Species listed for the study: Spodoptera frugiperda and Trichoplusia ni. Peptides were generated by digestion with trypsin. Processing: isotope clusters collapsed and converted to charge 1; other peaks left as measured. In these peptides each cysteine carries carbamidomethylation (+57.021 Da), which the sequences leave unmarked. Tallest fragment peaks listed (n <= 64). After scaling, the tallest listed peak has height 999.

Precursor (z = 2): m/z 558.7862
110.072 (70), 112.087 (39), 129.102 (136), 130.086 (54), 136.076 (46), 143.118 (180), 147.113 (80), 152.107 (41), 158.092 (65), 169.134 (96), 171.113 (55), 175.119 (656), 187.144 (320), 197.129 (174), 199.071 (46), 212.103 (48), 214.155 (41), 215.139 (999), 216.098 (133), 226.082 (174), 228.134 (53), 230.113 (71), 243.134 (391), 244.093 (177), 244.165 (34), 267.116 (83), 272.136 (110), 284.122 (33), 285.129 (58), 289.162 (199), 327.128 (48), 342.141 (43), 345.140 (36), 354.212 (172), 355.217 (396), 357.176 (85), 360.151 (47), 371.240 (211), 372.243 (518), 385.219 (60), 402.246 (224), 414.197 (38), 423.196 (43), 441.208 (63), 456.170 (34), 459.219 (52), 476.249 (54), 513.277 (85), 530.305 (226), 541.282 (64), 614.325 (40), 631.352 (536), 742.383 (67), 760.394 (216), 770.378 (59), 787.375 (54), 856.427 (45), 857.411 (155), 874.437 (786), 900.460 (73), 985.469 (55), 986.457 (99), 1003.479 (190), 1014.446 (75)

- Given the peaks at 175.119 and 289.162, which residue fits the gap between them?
  The distance between the peaks is 114.043, which fits the residue mass of asparagine (N), 114.043.

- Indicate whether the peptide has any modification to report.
  No, nothing to report.

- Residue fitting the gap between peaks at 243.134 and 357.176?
  The step is 114.042; asparagine (N) has residue mass 114.043 and matches it.

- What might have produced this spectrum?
  LENETQLNR (confidence 0.99)

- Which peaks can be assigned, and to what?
  215.139: a2, 874.437: y7, 175.119: y1, 631.352: y5, 243.134: b2, 530.305: y4, 402.246: y3, 760.394: y6, 289.162: y2, 1003.479: y8, 244.093: internal-EN, 226.082: internal-EN-H2O, 857.411: y7-NH3, 216.098: internal-EN-CO, 272.136: y2-NH3, 986.457: y8-NH3, 513.277: y4-NH3, 357.176: b3, 230.113: internal-TQ, 742.383: y6-H2O, 158.092: y1-NH3, 385.219: y3-NH3, 985.469: y8-H2O, 228.134: internal-LN, 212.103: internal-TQ-H2O, 327.128: internal-NET-H2O, 856.427: y7-H2O, 614.325: y5-NH3, 112.087: Imm-R-NH3, 345.140: internal-NET